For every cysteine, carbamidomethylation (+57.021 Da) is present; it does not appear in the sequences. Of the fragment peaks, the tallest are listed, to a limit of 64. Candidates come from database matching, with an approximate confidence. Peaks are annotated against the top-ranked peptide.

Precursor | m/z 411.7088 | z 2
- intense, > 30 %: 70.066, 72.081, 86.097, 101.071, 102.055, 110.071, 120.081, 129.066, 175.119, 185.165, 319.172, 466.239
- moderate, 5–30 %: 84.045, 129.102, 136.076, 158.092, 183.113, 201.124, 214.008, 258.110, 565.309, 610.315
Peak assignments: 175.12 is y1; 319.17 is y3; 466.24 is y4; 565.31 is y5; 129.07 is b2; 258.11 is b3; 158.09 is y1-NH3; 101.07 is a2; 72.08 is immonium V; 84.05 is immonium E-H2O; 102.06 is immonium E; 120.08 is immonium F
Likeliest peptide: GAEVFGSR - 99%
Error: -0.1 ppm
Explained intensity: 68%
Cleavages seen: 5 of 7
Protein match: Aminopeptidase N (pepN, A0AAJ6ARN3)
Residues: 32-39
Residues whose order the peaks leave open: G1-A2, G6-S7

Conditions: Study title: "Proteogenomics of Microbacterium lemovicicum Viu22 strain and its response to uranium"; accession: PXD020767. The sample under study is from Microbacterium sp. LEw-1055. The enzyme used for digestion was trypsin. Instrument | Q Exactive HF.